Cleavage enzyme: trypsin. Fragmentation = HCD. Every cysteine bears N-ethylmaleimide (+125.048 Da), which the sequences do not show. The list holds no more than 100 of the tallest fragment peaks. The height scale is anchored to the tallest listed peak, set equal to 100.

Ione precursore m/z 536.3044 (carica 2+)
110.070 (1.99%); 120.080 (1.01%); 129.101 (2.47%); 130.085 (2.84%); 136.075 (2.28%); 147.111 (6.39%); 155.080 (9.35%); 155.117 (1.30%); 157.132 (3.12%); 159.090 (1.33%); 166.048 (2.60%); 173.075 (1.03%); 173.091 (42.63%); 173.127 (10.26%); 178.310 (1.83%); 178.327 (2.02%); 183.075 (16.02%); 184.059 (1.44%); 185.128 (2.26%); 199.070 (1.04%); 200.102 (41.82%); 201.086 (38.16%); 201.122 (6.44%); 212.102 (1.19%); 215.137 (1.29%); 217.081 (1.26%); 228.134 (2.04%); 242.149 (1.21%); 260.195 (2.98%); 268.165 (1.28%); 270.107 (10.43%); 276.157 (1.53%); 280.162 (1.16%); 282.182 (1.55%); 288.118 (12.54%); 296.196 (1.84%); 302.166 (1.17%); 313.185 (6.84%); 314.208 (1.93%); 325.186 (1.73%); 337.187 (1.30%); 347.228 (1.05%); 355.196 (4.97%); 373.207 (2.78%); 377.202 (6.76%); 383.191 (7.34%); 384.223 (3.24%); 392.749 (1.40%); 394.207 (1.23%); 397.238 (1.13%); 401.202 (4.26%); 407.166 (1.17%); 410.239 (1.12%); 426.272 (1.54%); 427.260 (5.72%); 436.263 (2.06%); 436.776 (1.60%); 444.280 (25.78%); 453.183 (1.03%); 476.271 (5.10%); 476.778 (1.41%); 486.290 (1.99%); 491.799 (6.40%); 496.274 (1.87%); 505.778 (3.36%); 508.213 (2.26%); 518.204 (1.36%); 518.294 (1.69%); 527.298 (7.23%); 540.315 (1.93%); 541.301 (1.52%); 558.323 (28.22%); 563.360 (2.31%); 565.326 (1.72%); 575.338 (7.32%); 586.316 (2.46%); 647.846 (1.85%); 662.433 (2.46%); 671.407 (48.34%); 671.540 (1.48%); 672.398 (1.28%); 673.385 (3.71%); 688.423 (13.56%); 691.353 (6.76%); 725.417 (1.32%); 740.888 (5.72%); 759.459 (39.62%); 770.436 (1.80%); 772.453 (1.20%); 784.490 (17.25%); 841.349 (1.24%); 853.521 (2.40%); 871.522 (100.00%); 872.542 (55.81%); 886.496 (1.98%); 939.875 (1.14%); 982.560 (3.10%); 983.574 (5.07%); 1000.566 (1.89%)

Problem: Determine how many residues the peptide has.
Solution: Its length is 10 residues.

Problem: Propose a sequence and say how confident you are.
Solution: AESLLNPSLK
Posterior probability: 0.99
Competing matches: nothing close

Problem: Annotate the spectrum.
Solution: 871.522: y8, 671.407: y6, 173.091: a2, 201.086: b2, 558.323: y5, 444.280: y4, 784.490: y7, 183.075: b2-H2O, 288.118: b3, 270.107: b3-H2O, 173.127: internal SL-CO, 383.191: b4-H2O, 527.298: p-H2O++, 201.122: internal SL, 147.111: y1, 401.202: b4, 982.560: y9-H2O, 260.195: y2, 130.085: y1-NH3, 373.207: a4, 129.101: y1-H2O, 436.263: y8++, 228.134: internal LN, 314.208: internal SLL, 540.315: y5-H2O, 1000.566: y9, 496.274: b5-H2O, 296.196: internal SLL-H2O, 325.186: internal LNP, 426.272: y4-H2O, 541.301: y5-NH3, 392.749: y7++, 217.081: internal ES, 212.102: internal NP, 347.228: y3, 199.070: internal ES-H2O

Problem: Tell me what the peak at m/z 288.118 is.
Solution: Ion: b3. m/z: 288.118. Corresponds to the first 3 residues (AES), charge 1+.